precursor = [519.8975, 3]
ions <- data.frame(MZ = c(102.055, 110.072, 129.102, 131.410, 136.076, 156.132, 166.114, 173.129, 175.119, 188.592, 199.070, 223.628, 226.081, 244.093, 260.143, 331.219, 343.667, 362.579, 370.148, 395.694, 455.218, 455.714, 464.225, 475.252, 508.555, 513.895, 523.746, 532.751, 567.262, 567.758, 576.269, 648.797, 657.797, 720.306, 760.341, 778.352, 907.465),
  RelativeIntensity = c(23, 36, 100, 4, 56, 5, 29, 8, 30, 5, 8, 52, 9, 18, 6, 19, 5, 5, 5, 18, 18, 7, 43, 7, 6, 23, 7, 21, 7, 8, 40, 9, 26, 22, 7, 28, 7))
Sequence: ENYSHHTQDDRR - firm, 99%
Precursor error: -0.6 ppm
Bond coverage: 8 of 11
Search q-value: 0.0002
Protein: TATA-binding protein-associated factor 2N (TAF15, Q92804)
Location: 154-165
Observed mass: 1556.671 Da
Fragment ions: 102.055 is a(1) | 110.072 is imm. H | 136.076 is imm. Y | 166.114 is y(2)²⁺ | 175.119 is y(1) | 223.628 is y(3)²⁺ | 226.081 is b(2)-H2O | 244.093 is b(2) | 331.219 is y(2) | 395.694 is y(6)²⁺ | 455.218 is y(7)-H2O²⁺ | 455.714 is y(7)-NH3²⁺ | 464.225 is y(7)²⁺ | 513.895 is precursor-H2O³⁺ | 523.746 is y(8)-H2O²⁺ | 532.751 is y(8)²⁺ | 567.262 is y(9)-H2O²⁺ | 567.758 is y(9)-NH3²⁺ | 576.269 is y(9)²⁺ | 648.797 is y(10)-H2O²⁺ | 657.797 is y(10)²⁺

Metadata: Sample: Homo sapiens. Conditions of this sample: run type: fraction series; material: kidney cortex biopsy, pooled; fraction: gel slice 12. The digestion used trypsin. These spectra were measured on Q Exactive HF.